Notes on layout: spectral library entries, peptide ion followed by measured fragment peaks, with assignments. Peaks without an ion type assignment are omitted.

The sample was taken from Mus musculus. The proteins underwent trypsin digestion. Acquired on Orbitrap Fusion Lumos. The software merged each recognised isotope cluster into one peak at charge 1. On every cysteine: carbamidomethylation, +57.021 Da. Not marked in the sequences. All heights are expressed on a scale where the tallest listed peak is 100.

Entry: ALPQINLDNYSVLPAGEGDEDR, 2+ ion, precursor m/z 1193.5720
175.119 6 y1
226.118 22 internal PQ
339.202 9 internal LPQ
419.192 5 y3
681.359 10 internal PQINLD
945.393 100 y9
1058.480 37 y10
1157.548 7 y11
1244.576 21 y12
1407.637 8 y13
1424.728 6 b13-NH3
1521.699 7 y14
1636.703 12 y15
1749.787 8 y16
1863.845 17 y17
1976.908 9 y18
Confidence in the match: 90%